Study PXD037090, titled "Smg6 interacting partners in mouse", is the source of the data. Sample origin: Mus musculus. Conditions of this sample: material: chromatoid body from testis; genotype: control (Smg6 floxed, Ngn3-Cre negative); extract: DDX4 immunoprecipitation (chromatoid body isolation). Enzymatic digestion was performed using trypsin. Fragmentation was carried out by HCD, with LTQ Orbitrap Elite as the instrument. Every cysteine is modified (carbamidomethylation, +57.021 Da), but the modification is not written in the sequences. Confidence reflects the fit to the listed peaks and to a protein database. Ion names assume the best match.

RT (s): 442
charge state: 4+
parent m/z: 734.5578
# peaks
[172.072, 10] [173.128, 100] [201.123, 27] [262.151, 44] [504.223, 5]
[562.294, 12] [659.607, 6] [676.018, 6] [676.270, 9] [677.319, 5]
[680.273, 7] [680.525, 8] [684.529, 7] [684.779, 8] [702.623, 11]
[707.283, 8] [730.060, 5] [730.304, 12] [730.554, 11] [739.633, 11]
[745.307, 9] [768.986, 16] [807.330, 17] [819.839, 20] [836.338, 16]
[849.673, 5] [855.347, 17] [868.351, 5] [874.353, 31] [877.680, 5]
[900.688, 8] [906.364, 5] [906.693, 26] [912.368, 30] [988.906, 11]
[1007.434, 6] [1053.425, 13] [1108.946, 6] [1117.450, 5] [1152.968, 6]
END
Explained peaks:
- 262.151: y2 +SR
- 562.294: y5 +GKD
- 677.319: y6 +D
- 1007.434: y9 +SNE
- 504.223: y9^2
- 707.283: y13^2
- 819.839: y15^2 +PQ
- 988.906: y18^2 +SNH
- 659.607: y18^3
- 1053.425: y19^2 +E
- 702.623: y19^3
- 1117.450: y20^2 +Q
- 745.307: y20^3
- 1152.968: y21^2 +A
- 768.986: y21^3
- 807.330: y22^3 +D
- 836.338: y23^3 +S
- 855.347: y24^3 +G
- 874.353: y25^3 +G
- 912.368: y26^3 +N
- 684.529: y26^4
- 201.123: b2 +SL
- 1108.946: y20-17^2
- 173.128: a2
- 730.060: precursor-18^4
- 730.304: precursor-17^4
- 172.072: internal NG
- 684.779: y26^4 isotope
- 730.554: precursor-17^4 isotope
Likeliest peptide: SLNGGSDAQESNHPQHN[-17.0265]GDSNEDGKDSR (prob. 0.65)
Measured neutral mass: 2934.202 Da